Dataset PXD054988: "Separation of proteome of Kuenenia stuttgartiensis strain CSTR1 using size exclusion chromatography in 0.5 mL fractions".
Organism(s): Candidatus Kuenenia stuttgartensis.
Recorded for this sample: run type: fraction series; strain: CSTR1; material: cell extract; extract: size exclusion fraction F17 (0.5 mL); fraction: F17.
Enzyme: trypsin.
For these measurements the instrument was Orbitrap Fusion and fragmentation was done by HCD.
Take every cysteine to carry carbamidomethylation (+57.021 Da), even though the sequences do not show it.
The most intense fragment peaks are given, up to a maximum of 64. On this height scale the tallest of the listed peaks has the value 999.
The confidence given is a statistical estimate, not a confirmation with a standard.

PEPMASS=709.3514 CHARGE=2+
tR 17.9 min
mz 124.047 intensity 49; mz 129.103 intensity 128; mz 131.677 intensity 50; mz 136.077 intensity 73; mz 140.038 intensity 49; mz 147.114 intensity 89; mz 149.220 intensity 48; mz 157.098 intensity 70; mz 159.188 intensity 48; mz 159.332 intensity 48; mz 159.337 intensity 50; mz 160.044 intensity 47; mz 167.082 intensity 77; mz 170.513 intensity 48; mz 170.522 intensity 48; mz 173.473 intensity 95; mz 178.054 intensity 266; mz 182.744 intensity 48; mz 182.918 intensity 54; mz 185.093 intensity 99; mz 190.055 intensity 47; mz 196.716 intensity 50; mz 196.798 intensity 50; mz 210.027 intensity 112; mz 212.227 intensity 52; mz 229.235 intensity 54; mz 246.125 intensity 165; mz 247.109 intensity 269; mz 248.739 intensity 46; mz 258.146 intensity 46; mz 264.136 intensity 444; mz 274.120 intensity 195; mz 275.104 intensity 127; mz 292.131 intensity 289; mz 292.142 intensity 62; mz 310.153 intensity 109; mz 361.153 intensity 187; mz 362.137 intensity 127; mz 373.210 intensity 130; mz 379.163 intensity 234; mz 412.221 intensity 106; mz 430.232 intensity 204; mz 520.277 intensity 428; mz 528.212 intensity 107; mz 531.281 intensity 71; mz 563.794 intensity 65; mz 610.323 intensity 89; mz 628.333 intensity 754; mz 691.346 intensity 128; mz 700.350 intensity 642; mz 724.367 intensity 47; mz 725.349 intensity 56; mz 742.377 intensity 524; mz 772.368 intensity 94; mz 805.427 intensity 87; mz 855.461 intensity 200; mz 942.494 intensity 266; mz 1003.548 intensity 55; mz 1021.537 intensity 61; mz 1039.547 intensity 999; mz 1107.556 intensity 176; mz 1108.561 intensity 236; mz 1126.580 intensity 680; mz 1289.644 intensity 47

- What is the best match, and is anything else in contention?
  QYSPSINPTGPEK [near certain, 99%]

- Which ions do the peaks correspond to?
  1039.547 (y10) | 628.333 (y6) | 1126.580 (y11) | 700.350 (p-H2O²⁺) | 742.377 (y7) | 264.136 (a2) | 520.277 (y10²⁺) | 292.131 (b2) | 942.494 (y9) | 1108.561 (y11-H2O) | 379.163 (b3) | 430.232 (y4) | 855.461 (y8) | 274.120 (b2-H2O) | 361.153 (b3-H2O) | 373.210 (y3) | 129.103 (y1-H2O) | 275.104 (b2-NH3) | 362.137 (b3-NH3) | 412.221 (y4-H2O) | 185.093 (internal SP) | 772.368 (b7-H2O) | 610.323 (y6-H2O) | 147.114 (y1) | 167.082 (internal SP-H2O) | 136.077 (Imm-Y) | 531.281 (y5) | 157.098 (internal SP-CO) | 563.794 (y11²⁺) | 1021.537 (y10-H2O) | 725.349 (y7-NH3) | 724.367 (y7-H2O) | 1289.644 (y12) | 258.146 (y2-H2O)